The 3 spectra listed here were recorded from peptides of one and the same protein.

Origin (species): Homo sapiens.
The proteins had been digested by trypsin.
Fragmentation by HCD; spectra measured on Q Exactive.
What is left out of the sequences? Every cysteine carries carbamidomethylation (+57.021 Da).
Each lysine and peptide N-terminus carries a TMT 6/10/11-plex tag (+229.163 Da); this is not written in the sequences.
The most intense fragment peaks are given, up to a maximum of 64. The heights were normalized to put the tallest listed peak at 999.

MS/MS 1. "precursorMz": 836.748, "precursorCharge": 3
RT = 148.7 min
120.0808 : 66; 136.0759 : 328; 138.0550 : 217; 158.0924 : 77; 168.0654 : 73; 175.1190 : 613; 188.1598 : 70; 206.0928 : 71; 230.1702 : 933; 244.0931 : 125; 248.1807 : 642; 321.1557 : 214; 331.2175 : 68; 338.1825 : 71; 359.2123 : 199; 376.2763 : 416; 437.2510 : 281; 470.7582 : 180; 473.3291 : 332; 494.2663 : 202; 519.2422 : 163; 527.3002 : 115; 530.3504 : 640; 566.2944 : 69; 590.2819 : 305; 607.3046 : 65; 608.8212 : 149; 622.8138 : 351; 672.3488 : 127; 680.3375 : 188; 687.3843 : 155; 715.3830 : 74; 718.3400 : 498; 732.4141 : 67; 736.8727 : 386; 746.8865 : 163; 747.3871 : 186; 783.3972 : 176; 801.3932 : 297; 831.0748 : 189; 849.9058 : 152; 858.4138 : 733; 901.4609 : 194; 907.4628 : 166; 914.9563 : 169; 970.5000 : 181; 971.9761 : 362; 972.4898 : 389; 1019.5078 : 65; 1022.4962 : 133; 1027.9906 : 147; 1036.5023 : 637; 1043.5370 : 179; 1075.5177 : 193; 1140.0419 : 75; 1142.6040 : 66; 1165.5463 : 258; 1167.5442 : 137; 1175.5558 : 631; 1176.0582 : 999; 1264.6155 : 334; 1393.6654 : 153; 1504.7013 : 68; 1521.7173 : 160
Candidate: ECAQLRQEVEENLNEVYR (confidence 99%)
Labelled peaks:
120.0808 : 66 unknown; 136.0759 : 328 imm Y; 138.0550 : 217 unknown; 158.0924 : 77 y1-17; 168.0654 : 73 unknown; 175.1190 : 613 y1; 188.1598 : 70 unknown; 206.0928 : 71 unknown; 230.1702 : 933 whole tag; 244.0931 : 125 internal EN; 248.1807 : 642 unknown; 321.1557 : 214 y2-17; 331.2175 : 68 a1; 338.1825 : 71 y2; 359.2123 : 199 b1; 376.2763 : 416 unknown; 437.2510 : 281 y3; 470.7582 : 180 unknown; 473.3291 : 332 unknown; 494.2663 : 202 b6(2+); 519.2422 : 163 b2; 527.3002 : 115 unknown; 530.3504 : 640 unknown; 566.2944 : 69 y4; 590.2819 : 305 b3; 607.3046 : 65 unknown; 608.8212 : 149 unknown; 622.8138 : 351 b8(2+); 672.3488 : 127 b9(2+); 680.3375 : 188 y5; 687.3843 : 155 unknown; 715.3830 : 74 unknown; 718.3400 : 498 b4; 732.4141 : 67 unknown; 736.8727 : 386 b10(2+); 746.8865 : 163 unknown; 747.3871 : 186 unknown; 783.3972 : 176 unknown; 801.3932 : 297 b11(2+); 831.0748 : 189 p-17(3+); 849.9058 : 152 b12-17(2+); 858.4138 : 733 b12(2+); 901.4609 : 194 unknown; 907.4628 : 166 y7; 914.9563 : 169 b13(2+); 970.5000 : 181 b6-17; 971.9761 : 362 b14(2+); 972.4898 : 389 unknown; 1019.5078 : 65 unknown; 1022.4962 : 133 unknown; 1027.9906 : 147 b15-17(2+); 1036.5023 : 637 y8; 1043.5370 : 179 unknown; 1075.5177 : 193 y17(2+); 1140.0419 : 75 unknown; 1142.6040 : 66 unknown; 1165.5463 : 258 y9; 1167.5442 : 137 unknown; 1175.5558 : 631 unknown; 1176.0582 : 999 unknown; 1264.6155 : 334 y10; 1393.6654 : 153 y11; 1504.7013 : 68 y12-17; 1521.7173 : 160 y12

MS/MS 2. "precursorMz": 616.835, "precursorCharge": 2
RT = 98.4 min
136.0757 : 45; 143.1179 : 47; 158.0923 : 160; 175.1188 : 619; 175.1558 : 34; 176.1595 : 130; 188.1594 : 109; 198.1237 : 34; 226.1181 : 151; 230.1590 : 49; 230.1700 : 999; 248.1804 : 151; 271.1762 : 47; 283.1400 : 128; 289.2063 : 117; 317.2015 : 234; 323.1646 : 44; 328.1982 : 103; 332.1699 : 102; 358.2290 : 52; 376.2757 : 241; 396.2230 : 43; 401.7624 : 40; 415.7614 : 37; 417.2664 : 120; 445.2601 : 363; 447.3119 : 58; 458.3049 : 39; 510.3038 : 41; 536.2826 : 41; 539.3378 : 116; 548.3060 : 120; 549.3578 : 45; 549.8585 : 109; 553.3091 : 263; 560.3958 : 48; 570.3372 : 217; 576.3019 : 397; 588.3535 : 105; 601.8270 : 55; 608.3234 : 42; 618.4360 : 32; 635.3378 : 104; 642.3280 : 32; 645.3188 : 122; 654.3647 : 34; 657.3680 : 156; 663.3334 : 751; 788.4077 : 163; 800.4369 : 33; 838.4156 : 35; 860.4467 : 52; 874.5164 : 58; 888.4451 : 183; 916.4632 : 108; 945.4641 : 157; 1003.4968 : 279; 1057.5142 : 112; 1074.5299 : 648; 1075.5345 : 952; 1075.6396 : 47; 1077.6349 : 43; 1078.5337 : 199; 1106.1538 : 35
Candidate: SQMSPQGLR (confidence 99%)
Labelled peaks:
136.0757 : 45 unknown; 143.1179 : 47 unknown; 158.0923 : 160 y1-17; 175.1188 : 619 y1; 175.1558 : 34 unknown; 176.1595 : 130 unknown; 188.1594 : 109 unknown; 198.1237 : 34 internal PQ-28; 226.1181 : 151 internal PQ; 230.1590 : 49 unknown; 230.1700 : 999 whole tag; 248.1804 : 151 unknown; 271.1762 : 47 y2-17; 283.1400 : 128 internal PQG; 289.2063 : 117 a1; 317.2015 : 234 b1; 323.1646 : 44 unknown; 328.1982 : 103 y3-17; 332.1699 : 102 unknown; 358.2290 : 52 unknown; 376.2757 : 241 unknown; 396.2230 : 43 internal PQGL; 401.7624 : 40 unknown; 415.7614 : 37 unknown; 417.2664 : 120 a2; 445.2601 : 363 b2; 447.3119 : 58 unknown; 458.3049 : 39 unknown; 510.3038 : 41 unknown; 536.2826 : 41 unknown; 539.3378 : 116 unknown; 548.3060 : 120 a3; 549.3578 : 45 unknown; 549.8585 : 109 unknown; 553.3091 : 263 y5-17; 560.3958 : 48 unknown; 570.3372 : 217 y5; 576.3019 : 397 b3; 588.3535 : 105 unknown; 601.8270 : 55 unknown; 608.3234 : 42 p-17(2+); 618.4360 : 32 unknown; 635.3378 : 104 a4; 642.3280 : 32 unknown; 645.3188 : 122 b4-18; 654.3647 : 34 unknown; 657.3680 : 156 y6; 663.3334 : 751 b4; 788.4077 : 163 y7; 800.4369 : 33 unknown; 838.4156 : 35 unknown; 860.4467 : 52 a6; 874.5164 : 58 unknown; 888.4451 : 183 b6; 916.4632 : 108 y8; 945.4641 : 157 b7; 1003.4968 : 279 unknown; 1057.5142 : 112 unknown; 1074.5299 : 648 unknown; 1075.5345 : 952 unknown; 1075.6396 : 47 unknown; 1077.6349 : 43 unknown; 1078.5337 : 199 unknown; 1106.1538 : 35 unknown

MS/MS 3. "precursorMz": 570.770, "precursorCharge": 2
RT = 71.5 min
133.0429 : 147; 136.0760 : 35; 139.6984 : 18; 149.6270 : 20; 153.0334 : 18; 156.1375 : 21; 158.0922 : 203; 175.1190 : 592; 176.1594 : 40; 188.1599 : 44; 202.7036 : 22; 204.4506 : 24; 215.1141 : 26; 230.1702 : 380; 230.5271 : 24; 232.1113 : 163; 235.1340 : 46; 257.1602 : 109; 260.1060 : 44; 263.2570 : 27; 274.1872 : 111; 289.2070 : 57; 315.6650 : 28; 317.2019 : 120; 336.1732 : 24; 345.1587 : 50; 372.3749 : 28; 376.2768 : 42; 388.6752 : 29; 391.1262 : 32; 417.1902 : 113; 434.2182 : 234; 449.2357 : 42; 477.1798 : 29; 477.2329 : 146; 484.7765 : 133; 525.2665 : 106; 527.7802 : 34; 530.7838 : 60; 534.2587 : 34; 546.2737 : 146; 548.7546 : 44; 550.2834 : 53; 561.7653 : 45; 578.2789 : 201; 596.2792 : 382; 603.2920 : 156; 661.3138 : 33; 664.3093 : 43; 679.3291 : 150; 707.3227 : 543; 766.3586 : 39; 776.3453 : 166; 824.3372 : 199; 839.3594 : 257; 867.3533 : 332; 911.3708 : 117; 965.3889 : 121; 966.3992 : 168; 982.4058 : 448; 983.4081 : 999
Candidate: SCTECVR (confidence 99%)
Labelled peaks:
133.0429 : 147 imm C(cam); 136.0760 : 35 unknown; 139.6984 : 18 unknown; 149.6270 : 20 unknown; 153.0334 : 18 unknown; 156.1375 : 21 unknown; 158.0922 : 203 y1-17; 175.1190 : 592 y1; 176.1594 : 40 unknown; 188.1599 : 44 unknown; 202.7036 : 22 unknown; 204.4506 : 24 unknown; 215.1141 : 26 unknown; 230.1702 : 380 whole tag; 230.5271 : 24 unknown; 232.1113 : 163 unknown; 235.1340 : 46 unknown; 257.1602 : 109 y2-17; 260.1060 : 44 unknown; 263.2570 : 27 unknown; 274.1872 : 111 y2; 289.2070 : 57 a1; 315.6650 : 28 unknown; 317.2019 : 120 b1; 336.1732 : 24 unknown; 345.1587 : 50 unknown; 372.3749 : 28 unknown; 376.2768 : 42 unknown; 388.6752 : 29 unknown; 391.1262 : 32 internal CTE; 417.1902 : 113 y3-17; 434.2182 : 234 y3; 449.2357 : 42 a2; 477.1798 : 29 unknown; 477.2329 : 146 b2; 484.7765 : 133 unknown; 525.2665 : 106 unknown; 527.7802 : 34 unknown; 530.7838 : 60 unknown; 534.2587 : 34 unknown; 546.2737 : 146 unknown; 548.7546 : 44 unknown; 550.2834 : 53 a3; 561.7653 : 45 p-18(2+); 578.2789 : 201 b3; 596.2792 : 382 unknown; 603.2920 : 156 unknown; 661.3138 : 33 unknown; 664.3093 : 43 y5; 679.3291 : 150 a4; 707.3227 : 543 b4; 766.3586 : 39 unknown; 776.3453 : 166 unknown; 824.3372 : 199 y6; 839.3594 : 257 a5; 867.3533 : 332 b5; 911.3708 : 117 unknown; 965.3889 : 121 unknown; 966.3992 : 168 unknown; 982.4058 : 448 unknown; 983.4081 : 999 unknown
Another precursor seems to contribute: GGSDGYGSGR, charge 2, m/z 571.28; its peaks: b4 = 546.2737, y6 = 596.2792, b5 = 603.2920, b6 = 766.3586

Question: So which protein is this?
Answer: Integrin beta-4 (ITGB4, P16144).